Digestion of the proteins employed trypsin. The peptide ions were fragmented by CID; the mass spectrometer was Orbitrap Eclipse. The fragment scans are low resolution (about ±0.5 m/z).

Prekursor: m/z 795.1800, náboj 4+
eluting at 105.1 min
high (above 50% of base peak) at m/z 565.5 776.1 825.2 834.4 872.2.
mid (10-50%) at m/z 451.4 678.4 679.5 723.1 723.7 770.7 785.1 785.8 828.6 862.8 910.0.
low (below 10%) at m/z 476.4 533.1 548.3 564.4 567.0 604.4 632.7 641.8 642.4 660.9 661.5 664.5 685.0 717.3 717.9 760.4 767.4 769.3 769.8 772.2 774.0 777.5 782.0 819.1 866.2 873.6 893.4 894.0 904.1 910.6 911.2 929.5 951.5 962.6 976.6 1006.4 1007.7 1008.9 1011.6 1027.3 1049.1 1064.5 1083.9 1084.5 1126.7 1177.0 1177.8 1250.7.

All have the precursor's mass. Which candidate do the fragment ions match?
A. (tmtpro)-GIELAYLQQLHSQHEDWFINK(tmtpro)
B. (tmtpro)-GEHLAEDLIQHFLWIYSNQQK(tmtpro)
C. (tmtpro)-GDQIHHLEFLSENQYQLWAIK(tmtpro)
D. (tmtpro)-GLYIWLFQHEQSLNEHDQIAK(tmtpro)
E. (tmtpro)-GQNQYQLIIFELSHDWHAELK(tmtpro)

Candidate A, (tmtpro)-GIELAYLQQLHSQHEDWFINK(tmtpro). Compare the matched b and y ions: 23 for A, 7 for B, 5 for C, 6 for D and 8 for E.

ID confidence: secure, 99%
Marked peaks: 451.4 -> y1 | 565.5 -> y2 | 604.4 -> b3 | 678.4 -> y3 | 679.5 -> y3 13C | 717.3 -> b4 or b10 2+ | 723.1 -> b16 3+ | 785.1 -> b17 3+ | 785.8 -> b11 2+ | 825.2 -> y4 | 834.4 -> b18 3+ | 910.0 -> b20 3+ | 929.5 -> y12 2+ | 951.5 -> b6 | 1011.6 -> y5 | 1064.5 -> b7 | 1084.5 -> b16 2+ | 1126.7 -> y6 | 1250.7 -> b18 2+